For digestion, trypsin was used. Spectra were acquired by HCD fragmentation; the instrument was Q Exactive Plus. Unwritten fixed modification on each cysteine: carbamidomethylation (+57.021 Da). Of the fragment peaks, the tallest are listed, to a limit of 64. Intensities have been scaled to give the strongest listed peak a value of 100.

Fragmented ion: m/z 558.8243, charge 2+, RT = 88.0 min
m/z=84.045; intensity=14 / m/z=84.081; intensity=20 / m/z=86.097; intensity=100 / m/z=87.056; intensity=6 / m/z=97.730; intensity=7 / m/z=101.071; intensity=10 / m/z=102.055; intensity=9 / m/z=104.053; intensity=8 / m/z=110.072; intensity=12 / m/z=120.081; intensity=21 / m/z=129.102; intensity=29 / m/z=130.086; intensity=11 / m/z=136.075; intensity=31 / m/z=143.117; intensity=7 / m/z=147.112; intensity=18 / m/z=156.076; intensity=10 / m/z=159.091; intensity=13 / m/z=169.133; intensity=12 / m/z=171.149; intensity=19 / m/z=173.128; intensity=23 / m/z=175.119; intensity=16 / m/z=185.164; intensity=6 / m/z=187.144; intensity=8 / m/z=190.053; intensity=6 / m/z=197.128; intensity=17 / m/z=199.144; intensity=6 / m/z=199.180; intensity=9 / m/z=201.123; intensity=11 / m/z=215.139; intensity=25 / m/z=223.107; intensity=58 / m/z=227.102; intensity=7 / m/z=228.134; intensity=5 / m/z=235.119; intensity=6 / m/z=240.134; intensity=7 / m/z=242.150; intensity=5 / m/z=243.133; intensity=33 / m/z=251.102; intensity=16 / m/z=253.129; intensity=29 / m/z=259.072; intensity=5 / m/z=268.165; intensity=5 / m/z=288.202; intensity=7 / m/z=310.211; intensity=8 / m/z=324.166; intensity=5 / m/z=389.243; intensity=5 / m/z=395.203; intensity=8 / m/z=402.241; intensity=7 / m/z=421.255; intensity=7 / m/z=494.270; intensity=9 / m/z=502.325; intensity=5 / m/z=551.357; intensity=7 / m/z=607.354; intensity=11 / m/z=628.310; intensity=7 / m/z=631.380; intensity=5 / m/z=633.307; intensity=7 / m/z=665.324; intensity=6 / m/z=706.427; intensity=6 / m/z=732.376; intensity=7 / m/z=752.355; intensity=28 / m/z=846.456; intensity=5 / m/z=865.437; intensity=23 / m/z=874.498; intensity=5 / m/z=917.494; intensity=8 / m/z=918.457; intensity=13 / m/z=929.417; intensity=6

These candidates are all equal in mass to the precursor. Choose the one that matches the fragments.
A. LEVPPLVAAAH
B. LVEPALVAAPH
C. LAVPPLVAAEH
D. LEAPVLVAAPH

Answer: D
The counts of b and y ions that match are 3 for A, 6 for B, 1 for C and 9 for D.

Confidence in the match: high, 99%
Interpreted peaks: 156.08 = y1 +H; 253.13 = y2 +P; 324.17 = y3 +A; 395.20 = y4 +A; 494.27 = y5 +V; 607.35 = y6 +L; 706.43 = y7 +V; 402.24 = y8++ +P; 243.13 = b2 +LE; 235.12 = y2-H2O; 215.14 = a2; 240.13 = internal AAP; 242.15 = internal VAA; 268.17 = internal APV; 310.21 = internal PVL; 551.36 = internal PVLVAA; 84.05 = Imm-E-H2O; 86.10 = Imm-L/I; 102.06 = Imm-E; 110.07 = Imm-H